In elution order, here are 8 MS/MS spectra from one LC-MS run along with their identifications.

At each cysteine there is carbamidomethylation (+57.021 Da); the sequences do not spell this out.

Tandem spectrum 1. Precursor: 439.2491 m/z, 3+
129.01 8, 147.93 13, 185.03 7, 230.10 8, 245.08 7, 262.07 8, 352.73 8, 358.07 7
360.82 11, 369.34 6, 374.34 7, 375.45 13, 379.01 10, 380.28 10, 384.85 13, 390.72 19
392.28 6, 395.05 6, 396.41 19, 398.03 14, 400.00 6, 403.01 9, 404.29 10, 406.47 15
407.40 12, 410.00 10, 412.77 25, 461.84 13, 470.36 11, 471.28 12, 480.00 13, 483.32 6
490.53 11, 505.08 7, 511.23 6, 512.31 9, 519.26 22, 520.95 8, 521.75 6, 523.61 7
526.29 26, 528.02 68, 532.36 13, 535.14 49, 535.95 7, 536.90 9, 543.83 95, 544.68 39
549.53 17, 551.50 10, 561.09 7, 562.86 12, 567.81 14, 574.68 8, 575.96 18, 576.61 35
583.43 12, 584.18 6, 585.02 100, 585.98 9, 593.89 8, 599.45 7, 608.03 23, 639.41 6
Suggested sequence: TKQLRLKADNE
Probability: 0.99
Intensity explained: 35%; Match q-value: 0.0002
Explained peaks:
mz,ion
147.93,y1
230.10,b2
262.07,y2
358.07,b3
470.36,b8(2+)
471.28,b4
480.00,y8(2+)
528.02,b9(2+)
543.83,y9(2+)
585.02,b10(2+)
608.03,y10(2+)

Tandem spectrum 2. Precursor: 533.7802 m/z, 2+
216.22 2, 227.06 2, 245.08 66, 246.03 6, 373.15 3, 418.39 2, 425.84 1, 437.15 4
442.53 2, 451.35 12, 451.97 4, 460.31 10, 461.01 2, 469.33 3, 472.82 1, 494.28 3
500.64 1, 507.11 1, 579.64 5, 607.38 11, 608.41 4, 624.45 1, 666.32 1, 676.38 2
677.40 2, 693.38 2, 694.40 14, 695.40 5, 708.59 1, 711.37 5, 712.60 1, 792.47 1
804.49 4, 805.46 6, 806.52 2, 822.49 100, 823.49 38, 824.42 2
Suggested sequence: RYSSISKPE
Probability: 0.99
Intensity explained: 84%; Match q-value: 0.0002
Explained peaks:
mz,ion
245.08,y2
373.15,y3
451.35,b8-H2O(2+)
460.31,y4
494.28,b4
607.38,b5
608.41,b5 iso1
676.38,b6-H2O
694.40,b6
695.40,b6 iso1
804.49,b7-H2O
805.46,b7-NH3
806.52,b7-NH3 iso1
822.49,b7
823.49,b7 iso1

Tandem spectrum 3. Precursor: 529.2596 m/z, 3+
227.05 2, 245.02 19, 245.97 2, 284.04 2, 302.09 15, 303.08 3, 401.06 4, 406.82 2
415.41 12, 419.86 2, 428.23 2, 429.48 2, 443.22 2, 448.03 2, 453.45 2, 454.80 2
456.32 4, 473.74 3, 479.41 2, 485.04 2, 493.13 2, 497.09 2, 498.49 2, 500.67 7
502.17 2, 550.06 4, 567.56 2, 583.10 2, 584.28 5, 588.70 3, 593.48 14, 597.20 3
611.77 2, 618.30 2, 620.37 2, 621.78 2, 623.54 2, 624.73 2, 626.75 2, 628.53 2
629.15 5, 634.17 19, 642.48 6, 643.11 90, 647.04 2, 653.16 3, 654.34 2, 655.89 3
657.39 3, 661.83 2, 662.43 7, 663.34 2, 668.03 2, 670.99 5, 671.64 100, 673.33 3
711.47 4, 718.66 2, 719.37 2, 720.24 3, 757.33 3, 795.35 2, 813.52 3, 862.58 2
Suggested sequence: KRMGQEVPGDSVGPE
Probability: 0.99
Intensity explained: 66%; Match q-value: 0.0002
Explained peaks:
mz,ion
245.02,y2
284.04,y3-H2O
302.09,y3
401.06,y4
415.41,b7(2+)
593.48,b11(2+)
634.17,b12-H2O(2+) or b12-NH3(2+)
643.11,b12(2+)
671.64,b13(2+)
757.33,y8

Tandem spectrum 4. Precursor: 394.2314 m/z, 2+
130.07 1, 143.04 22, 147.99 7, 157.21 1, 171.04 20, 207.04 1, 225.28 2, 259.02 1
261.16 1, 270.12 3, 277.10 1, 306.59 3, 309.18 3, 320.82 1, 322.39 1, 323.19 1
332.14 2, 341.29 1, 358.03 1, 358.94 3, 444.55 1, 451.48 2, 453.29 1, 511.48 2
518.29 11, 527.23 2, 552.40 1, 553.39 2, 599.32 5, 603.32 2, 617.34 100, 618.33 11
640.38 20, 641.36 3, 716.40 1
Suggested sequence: AVVKIEE
Probability: 0.95
Intensity explained: 87%; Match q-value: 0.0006
Explained peaks:
mz,ion
143.04,a2
147.99,y1
171.04,b2
270.12,b3
309.18,y5(2+)
358.94,y6(2+)
511.48,b5
518.29,y4
599.32,y5-H2O
617.34,y5
618.33,y5 iso1
640.38,b6
641.36,b6 iso1

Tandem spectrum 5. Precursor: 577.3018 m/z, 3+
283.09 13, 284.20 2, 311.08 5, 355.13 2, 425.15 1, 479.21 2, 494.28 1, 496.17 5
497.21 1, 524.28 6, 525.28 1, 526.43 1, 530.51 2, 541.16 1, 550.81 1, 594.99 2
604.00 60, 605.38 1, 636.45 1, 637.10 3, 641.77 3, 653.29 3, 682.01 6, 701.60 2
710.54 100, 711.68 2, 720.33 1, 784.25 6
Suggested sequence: YFGGVPPVNVSHKSLE
Probability: 0.90
Intensity explained: 88%; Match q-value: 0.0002
Explained peaks:
mz,ion
283.09,a2
311.08,b2
496.17,a5
524.28,b5
525.28,b5 iso1
594.99,y11-H2O(2+)
604.00,y11(2+)
653.29,y12(2+)
682.01,y13(2+)
710.54,y14(2+)
784.25,y15(2+)

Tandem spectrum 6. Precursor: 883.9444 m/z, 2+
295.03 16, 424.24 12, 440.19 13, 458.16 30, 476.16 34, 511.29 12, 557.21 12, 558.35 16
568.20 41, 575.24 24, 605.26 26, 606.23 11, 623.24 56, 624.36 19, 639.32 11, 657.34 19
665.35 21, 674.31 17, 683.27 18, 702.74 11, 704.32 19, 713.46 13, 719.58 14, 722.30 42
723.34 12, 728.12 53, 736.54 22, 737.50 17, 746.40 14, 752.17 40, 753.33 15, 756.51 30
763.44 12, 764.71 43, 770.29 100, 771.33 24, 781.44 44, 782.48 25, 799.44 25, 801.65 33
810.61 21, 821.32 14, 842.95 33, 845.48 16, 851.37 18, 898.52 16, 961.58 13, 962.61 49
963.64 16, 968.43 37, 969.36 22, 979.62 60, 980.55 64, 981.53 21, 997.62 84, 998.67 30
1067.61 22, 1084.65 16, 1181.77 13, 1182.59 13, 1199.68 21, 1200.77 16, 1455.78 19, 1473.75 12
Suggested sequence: QLKATGTVVVSDTGDFE
Probability: 0.99
Intensity explained: 46%; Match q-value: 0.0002
Explained peaks:
mz,ion
295.03,y2
424.24,b4-NH3
568.20,y5
683.27,y6
763.44,y15(2+)
770.29,y7
771.33,y7 iso1
781.44,b8-H2O
799.44,b8
810.61,b16(2+)
851.37,y8-H2O
898.52,b9
968.43,y9
969.36,y9 iso1
979.62,b10-H2O
980.55,b10-NH3
981.53,b10-NH3 iso1
997.62,b10
998.67,b10 iso1
1067.61,b11-NH3 or y10
1084.65,b11
1199.68,b12
1200.77,b12 iso1
1455.78,b15-NH3

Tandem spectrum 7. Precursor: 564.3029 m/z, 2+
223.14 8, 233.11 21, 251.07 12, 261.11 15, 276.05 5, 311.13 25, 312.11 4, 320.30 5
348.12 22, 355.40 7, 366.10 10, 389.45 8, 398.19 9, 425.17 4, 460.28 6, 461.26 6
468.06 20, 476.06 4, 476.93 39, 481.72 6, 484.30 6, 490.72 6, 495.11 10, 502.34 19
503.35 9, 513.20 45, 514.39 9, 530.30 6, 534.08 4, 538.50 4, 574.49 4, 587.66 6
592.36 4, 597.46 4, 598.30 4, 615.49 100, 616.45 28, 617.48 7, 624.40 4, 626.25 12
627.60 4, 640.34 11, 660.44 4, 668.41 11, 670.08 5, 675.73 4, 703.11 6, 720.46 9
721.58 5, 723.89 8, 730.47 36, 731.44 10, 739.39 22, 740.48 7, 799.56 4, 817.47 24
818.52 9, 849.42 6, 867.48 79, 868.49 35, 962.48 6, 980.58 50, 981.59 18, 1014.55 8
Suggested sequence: LFKLLDSYE
Probability: 0.99
Intensity explained: 68%; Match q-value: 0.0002
Explained peaks:
mz,ion
233.11,a2
261.11,b2
311.13,y2
398.19,y3
484.30,b4-H2O
495.11,y4-H2O
502.34,b4
513.20,y4
514.39,y4 iso1
597.46,b5-H2O
615.49,b5
616.45,b5 iso1
626.25,y5
730.47,b6
731.44,b6 iso1
739.39,y6
740.48,y6 iso1
799.56,b7-H2O
817.47,b7
818.52,b7 iso1
849.42,y7-H2O
867.48,y7
868.49,y7 iso1
962.48,b8-H2O
980.58,b8
981.59,b8 iso1
1014.55,y8

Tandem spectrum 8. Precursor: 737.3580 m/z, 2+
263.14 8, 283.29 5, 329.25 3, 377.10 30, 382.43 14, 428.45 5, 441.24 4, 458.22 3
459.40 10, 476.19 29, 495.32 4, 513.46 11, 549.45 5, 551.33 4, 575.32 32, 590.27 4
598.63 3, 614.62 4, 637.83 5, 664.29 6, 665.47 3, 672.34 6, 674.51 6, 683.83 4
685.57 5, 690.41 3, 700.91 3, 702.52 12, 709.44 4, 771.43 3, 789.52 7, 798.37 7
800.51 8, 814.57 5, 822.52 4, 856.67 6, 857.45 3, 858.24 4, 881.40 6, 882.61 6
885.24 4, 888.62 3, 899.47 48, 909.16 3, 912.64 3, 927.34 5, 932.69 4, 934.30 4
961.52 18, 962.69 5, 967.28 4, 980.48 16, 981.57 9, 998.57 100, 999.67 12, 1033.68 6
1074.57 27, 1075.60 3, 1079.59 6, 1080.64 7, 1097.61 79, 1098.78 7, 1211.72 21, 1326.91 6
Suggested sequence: NVSVLGDDVVVNDE
Probability: 0.99
Intensity explained: 72%; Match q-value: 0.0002
Explained peaks:
mz,ion
263.14,y2
283.29,b3-H2O
377.10,y3
458.22,y4-H2O
476.19,y4
495.32,b5-H2O
513.46,b5
575.32,y5
674.51,y6
771.43,y7-H2O
789.52,y7
800.51,b8
881.40,b9-H2O
899.47,b9
961.52,y9
962.69,y9 iso1
980.48,b10-H2O
998.57,b10
999.67,b10 iso1
1074.57,y10
1075.60,y10 iso1
1079.59,b11-H2O
1080.64,b11-NH3
1097.61,b11
1098.78,b11 iso1
1211.72,b12

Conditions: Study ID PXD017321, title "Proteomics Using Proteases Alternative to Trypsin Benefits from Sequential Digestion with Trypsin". Organism of origin: Schizosaccharomyces pombe OY26. The sample: strain: oy26; material: whole cell lysate; extract: in-gel digest with GluC. Proteolytic enzyme: Glu-C. Setup: LTQ Orbitrap Elite, CID. Fragment masses are of low resolution, good to about 0.5 m/z.